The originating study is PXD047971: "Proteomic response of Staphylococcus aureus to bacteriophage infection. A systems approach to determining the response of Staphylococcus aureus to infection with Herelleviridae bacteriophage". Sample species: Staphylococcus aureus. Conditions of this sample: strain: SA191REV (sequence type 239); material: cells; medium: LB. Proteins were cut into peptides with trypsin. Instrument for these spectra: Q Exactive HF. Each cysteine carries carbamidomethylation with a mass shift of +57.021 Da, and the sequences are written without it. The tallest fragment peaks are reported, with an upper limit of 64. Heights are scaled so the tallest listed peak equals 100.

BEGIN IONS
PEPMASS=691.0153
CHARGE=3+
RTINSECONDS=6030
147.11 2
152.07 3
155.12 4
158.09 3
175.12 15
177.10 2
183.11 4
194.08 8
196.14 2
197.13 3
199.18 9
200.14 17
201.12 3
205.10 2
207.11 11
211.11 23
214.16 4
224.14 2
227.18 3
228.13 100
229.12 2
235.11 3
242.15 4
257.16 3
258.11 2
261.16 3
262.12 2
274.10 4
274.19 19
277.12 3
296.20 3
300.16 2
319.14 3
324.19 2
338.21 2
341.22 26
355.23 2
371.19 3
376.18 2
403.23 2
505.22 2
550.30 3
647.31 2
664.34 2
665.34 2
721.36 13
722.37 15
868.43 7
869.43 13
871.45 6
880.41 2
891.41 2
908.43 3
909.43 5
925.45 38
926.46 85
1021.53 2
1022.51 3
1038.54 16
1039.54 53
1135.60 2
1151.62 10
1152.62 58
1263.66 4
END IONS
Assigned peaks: y1+ +K (147.11), y2+ +N (261.16), y3+ +D (376.18), y4+ +E (505.22), y7+ +EVF (880.41), b2+ +NI (228.13), b2-NH3+ (211.11), a2+ (200.14), internal TGD (274.10)
Peptide matches: {"NIVTGDILDLHEVFEDNK": "90%"}
Calculated monoisotopic mass: 2070.0269 Da; Mass error: -1.4 ppm; Matched intensity: 23%; Backbone bonds with an ion: 6 of 17; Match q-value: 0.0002; Precursor neutral mass: 2070.024 Da; Order not fixed by the main ion series: N1-I2, V3-H11, E12-F14
Probable co-eluting peptide: VQLIGFGNFEVR/2 at m/z 689.88, with y1+ (175.12), y2+ (274.19), b3+ (341.22), y3+ (403.23), y4+ (550.30), y5+ (664.34), y6+ (721.36), y7+ (868.43), y8+ (925.45), y9+ (1038.54), y10+ (1151.62)